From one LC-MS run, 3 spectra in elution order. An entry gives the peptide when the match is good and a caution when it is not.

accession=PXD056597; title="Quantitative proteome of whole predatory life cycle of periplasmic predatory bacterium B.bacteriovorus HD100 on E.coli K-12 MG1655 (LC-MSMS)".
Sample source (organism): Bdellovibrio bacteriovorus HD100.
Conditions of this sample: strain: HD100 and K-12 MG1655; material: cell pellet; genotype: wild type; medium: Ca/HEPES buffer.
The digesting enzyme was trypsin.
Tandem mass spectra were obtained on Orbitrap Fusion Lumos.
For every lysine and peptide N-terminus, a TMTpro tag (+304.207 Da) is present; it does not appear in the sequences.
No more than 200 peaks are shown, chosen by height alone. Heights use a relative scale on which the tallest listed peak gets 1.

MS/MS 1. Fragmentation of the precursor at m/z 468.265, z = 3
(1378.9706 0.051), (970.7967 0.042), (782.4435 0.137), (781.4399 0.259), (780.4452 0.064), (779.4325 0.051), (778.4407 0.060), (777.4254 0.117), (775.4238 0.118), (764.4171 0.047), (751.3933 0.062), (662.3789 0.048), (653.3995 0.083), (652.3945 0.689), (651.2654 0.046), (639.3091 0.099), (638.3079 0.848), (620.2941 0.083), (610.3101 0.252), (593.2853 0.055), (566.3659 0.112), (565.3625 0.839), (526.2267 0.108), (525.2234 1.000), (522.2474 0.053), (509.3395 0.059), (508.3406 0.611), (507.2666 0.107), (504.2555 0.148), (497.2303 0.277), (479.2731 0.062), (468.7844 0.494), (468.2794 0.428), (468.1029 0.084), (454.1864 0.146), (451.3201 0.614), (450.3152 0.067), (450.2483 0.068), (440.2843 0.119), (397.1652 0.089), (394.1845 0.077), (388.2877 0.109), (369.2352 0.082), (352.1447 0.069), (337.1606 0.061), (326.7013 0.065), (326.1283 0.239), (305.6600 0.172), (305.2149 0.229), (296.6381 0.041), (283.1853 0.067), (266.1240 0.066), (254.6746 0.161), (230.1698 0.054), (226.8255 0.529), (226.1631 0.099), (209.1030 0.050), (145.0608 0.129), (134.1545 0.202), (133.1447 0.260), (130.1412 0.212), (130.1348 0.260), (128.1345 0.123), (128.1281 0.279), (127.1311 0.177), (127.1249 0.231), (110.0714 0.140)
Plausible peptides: no confident match

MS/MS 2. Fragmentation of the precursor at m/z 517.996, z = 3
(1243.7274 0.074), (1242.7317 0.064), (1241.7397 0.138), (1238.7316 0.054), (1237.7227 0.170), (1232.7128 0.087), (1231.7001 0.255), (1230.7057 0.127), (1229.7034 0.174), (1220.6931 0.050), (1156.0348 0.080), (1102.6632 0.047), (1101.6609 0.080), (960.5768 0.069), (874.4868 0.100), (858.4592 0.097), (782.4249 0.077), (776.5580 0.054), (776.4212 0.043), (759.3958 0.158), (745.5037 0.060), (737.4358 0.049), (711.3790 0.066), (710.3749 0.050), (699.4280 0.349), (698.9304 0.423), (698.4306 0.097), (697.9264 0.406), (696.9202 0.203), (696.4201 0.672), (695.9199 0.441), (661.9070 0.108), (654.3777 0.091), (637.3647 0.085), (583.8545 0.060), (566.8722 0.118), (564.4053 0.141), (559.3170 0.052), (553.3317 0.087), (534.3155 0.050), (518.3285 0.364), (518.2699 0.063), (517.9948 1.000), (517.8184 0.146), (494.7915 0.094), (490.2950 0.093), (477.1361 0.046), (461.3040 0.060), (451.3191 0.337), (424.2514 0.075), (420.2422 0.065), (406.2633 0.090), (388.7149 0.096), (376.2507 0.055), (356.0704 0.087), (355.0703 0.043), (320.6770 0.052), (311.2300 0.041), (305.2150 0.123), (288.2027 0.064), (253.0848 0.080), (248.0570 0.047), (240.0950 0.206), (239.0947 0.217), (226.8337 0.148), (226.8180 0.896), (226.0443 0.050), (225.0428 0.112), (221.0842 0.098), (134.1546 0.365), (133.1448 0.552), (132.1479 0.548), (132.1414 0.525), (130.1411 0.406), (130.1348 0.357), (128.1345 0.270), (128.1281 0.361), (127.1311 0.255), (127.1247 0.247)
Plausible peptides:
- DRAEVLLK	tentative, 55%
Fragment assignments:
127.1247	reporter
127.1311	reporter
128.1281	reporter
128.1345	reporter
130.1348	reporter
130.1411	reporter
132.1414	reporter
132.1479	reporter
133.1448	reporter
134.1546	reporter
305.2150	tag ion
388.7149	b4^2
420.2422	b1
451.3191	y1
494.7915	b6^2
517.9948	precursor^3
518.3285	precursor^3 isotope
559.3170	b2-NH3
564.4053	y2
566.8722	y7^2
759.3958	b4-NH3
776.4212	b4
776.5580	y4
858.4592	b5-NH3
1101.6609	b7
1102.6632	b7 isotope

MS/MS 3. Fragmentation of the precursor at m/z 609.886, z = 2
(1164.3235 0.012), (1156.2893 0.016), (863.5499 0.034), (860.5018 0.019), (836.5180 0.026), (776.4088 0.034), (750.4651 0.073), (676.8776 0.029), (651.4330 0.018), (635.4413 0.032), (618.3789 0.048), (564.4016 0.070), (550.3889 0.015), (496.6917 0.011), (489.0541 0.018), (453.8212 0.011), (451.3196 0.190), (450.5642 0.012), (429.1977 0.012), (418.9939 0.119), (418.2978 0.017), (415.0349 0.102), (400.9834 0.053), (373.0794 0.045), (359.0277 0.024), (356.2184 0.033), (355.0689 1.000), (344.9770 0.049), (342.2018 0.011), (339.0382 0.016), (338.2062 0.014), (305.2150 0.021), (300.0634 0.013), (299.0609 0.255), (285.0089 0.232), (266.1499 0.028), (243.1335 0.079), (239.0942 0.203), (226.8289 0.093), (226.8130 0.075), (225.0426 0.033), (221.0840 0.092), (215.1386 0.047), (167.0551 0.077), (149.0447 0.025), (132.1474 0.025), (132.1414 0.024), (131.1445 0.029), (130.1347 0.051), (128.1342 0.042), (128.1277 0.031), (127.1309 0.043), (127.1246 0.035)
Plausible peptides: no peptide assigned